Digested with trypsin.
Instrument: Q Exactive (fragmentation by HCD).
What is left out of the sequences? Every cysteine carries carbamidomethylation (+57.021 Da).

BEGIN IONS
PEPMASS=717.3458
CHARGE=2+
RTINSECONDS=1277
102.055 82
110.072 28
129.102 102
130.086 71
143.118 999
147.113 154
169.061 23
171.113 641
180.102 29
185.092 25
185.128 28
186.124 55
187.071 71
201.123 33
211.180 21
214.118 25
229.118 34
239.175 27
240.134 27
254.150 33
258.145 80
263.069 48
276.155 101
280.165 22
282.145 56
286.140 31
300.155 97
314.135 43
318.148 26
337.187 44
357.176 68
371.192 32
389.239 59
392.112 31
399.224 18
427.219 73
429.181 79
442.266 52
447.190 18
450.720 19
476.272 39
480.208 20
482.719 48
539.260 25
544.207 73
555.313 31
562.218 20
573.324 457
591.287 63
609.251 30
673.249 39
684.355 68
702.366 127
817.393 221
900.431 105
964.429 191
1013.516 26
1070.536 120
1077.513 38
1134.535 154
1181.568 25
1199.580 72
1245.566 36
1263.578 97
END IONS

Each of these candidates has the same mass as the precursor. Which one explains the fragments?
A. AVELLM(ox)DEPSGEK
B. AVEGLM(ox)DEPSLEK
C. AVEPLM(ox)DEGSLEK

B, that is, AVEGLM(ox)DEPSLEK.

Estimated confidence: 0.99
Ions assigned: y1 +K 147.113, y2 +E 276.155, y3 +L 389.239, y4 +S 476.272, y5 +P 573.324, y6 +E 702.366, y7 +D 817.393, y8 +M(ox) 964.429, y8++ 482.719, y9 +L 1077.513, y9++ 539.260, y10 +G 1134.535, y11 +E 1263.578, b2 +AV 171.113, b3 +E 300.155, b4 +G 357.176, y1-H2O 129.102, y1-NH3 130.086, y2-H2O 258.145, y5-H2O 555.313, y6-H2O 684.355, y8-CH4SO 900.431, y8-CH4SO++ 450.720, y9-CH4SO 1013.516, y10-CH4SO 1070.536, y11-CH4SO 1199.580, y11-H2O 1245.566, b3-H2O 282.145, a2 143.118, internal EG-H2O 169.061, internal PS 185.092, internal EG 187.071, internal SL 201.123, internal VE 229.118, internal M(ox)D 263.069, internal VEG 286.140, internal EPS 314.135, internal GLM(ox) 318.148, internal M(ox)DE 392.112, internal VEGL 399.224, internal EPSL 427.219, internal EGLM(ox) 447.190, E immonium 102.055